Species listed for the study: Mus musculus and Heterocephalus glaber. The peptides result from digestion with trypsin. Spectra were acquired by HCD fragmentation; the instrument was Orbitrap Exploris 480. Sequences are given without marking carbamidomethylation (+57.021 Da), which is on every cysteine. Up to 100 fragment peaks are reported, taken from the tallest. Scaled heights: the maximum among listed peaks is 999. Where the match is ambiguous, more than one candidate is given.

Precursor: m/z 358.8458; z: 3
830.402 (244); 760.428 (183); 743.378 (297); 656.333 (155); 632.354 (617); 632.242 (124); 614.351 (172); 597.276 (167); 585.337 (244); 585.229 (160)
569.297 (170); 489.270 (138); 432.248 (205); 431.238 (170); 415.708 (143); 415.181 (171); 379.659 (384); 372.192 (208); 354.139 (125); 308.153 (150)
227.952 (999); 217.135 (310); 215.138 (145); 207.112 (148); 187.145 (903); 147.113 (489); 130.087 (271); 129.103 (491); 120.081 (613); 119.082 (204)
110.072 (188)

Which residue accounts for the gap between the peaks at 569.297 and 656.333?
Difference 87.036, in line with serine (S) (residue mass 87.032).

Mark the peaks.
110.072: immonium H; 120.081: immonium F; 129.103: y1-H2O; 130.087: y1-NH3; 147.113: y1; 217.135: a2; 372.192: y7²⁺; 379.659: b7²⁺; 415.181: b8²⁺; 415.708: y8²⁺; 432.248: y4; 569.297: y5; 656.333: y6; 743.378: y7; 830.402: y8

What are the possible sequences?
PFSSSHN(deam)AVK
Confidence in the match: 98%

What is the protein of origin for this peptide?
Creatine kinase B-type (Ckb, A0AAX6NU42, Heterocephalus glaber), residues 2 to 11.

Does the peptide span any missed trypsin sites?
No missed sites.